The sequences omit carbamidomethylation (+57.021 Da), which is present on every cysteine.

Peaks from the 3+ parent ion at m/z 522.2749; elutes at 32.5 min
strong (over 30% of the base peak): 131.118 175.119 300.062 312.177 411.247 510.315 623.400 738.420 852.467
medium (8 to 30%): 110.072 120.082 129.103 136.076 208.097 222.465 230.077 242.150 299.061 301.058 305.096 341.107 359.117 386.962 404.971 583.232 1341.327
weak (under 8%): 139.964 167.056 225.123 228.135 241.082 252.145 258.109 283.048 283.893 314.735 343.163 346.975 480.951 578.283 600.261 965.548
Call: LQEDNLNDLVVHR
Estimated confidence: firm
Modified residues: none | Elemental formula: C66H109N21O23 | Calculated monoisotopic mass: 1563.8005 Da | Error: +1.5 ppm | Bonds covered: 9 of 12 | Protein: Glutamine synthetase (SMACR_07837, A0A8S8ZSJ5) | Position in protein: 241-253 | Taxon: Sordaria macrospora | Order taken from the database: L1-Q2, E3-N5
Annotation: 110.072 is imm(H), 175.119 is y1, 225.123 is b2-NH3, 228.135 is int. NL, 230.077 is int. DN, 242.150 is b2, 258.109 is int. QE, 312.177 is y2, 341.107 is int. EDN-H2O, 343.163 is int. DNL, 359.117 is int. EDN, 411.247 is y3, 510.315 is y4, 583.232 is b5-NH3, 600.261 is b5, 623.400 is y5, 738.420 is y6, 852.467 is y7, 965.548 is y8

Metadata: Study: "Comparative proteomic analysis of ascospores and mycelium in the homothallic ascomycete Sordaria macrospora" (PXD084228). The biological source of the sample is Sordaria macrospora. The sample: genotype: wild type; medium: SWG medium. The sample was digested using trypsin. Measured on Q Exactive HF (HCD).